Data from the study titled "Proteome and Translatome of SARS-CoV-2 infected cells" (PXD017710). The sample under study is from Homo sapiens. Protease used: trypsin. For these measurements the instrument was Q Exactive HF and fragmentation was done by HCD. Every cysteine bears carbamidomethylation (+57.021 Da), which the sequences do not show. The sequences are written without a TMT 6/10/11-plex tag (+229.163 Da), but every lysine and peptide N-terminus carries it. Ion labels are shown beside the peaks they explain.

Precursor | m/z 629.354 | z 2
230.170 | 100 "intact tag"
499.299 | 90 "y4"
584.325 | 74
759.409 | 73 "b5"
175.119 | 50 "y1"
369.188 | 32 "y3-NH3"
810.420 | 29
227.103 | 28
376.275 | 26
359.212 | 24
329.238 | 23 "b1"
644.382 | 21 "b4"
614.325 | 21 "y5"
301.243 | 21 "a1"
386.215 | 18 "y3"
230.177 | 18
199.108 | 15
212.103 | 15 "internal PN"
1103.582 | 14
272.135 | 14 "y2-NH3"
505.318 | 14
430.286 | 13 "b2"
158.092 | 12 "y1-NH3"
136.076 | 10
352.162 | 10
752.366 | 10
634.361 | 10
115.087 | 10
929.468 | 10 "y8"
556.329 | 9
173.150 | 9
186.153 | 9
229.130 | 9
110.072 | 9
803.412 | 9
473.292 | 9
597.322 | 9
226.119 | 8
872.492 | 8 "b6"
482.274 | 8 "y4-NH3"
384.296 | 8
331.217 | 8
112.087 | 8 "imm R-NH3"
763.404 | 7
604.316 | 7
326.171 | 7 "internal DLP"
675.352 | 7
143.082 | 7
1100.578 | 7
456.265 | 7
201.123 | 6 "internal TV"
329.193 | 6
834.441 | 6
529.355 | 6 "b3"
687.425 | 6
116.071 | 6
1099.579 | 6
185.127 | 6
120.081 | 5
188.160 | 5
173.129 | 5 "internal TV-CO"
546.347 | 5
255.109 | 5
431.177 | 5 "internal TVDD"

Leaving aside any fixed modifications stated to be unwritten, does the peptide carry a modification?
Modifications to report: none.

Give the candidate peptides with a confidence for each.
{"VTVDDLPNR": 0.99}

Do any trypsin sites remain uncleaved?
It has none.